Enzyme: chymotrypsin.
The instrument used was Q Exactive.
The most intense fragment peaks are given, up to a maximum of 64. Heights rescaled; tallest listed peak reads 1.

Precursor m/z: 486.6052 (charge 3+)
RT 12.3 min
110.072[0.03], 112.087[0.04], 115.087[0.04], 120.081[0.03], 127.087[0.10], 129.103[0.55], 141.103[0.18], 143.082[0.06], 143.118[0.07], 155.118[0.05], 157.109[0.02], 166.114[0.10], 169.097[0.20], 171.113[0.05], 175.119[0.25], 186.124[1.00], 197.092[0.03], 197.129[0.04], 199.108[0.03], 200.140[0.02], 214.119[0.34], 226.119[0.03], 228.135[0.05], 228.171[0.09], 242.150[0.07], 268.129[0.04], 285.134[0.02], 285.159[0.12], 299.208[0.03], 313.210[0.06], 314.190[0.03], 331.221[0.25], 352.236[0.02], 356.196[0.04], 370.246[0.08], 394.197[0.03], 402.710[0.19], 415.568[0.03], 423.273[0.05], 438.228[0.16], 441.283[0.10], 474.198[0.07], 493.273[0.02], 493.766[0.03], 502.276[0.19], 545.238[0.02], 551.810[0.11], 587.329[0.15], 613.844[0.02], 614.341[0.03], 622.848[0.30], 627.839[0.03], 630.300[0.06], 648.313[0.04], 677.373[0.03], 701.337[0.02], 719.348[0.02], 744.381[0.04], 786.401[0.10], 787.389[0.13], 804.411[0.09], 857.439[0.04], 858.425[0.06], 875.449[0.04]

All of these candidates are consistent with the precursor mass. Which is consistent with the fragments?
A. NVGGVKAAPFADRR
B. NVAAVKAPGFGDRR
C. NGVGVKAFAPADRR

B, NVAAVKAPGFGDRR. b and y ions that find a matching peak: 5 for A, 14 for B and 4 for C.

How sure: 99%
Matched peaks:
a2: 186.124
b2: 214.119
y12²⁺: 622.848
y2: 331.221
y1: 175.119
int AP: 169.097
y9²⁺: 502.276
y7²⁺: 402.710
int AP-CO: 141.103
y8²⁺: 438.228
y11²⁺: 587.329
y7-NH3: 787.389
b3: 285.159
y10²⁺: 551.810
y2²⁺: 166.114
y7-H2O: 786.401
y7: 804.411
int VK: 228.171
int AAVK: 370.246
int PGFGD: 474.198
int VA-CO: 143.118
int VAA: 242.150
int AA: 143.082
y2-H2O: 313.210
int PGFGDR: 630.300
y8-NH3: 858.425
int VA: 171.113
b3-NH3: 268.129
int AA-CO: 115.087
y8-H2O: 857.439
Imm-R-NH3: 112.087
b4: 356.196
y8: 875.449
b2-NH3: 197.092
y12-NH3²⁺: 614.341
Imm-F: 120.081
y12³⁺: 415.568
int APG: 226.119
y7-NH3²⁺: 394.197
int AVK: 299.208
y9-NH3²⁺: 493.766
y12-H2O²⁺: 613.844
y9-H2O²⁺: 493.273
int KA: 200.140
y1-H2O: 157.109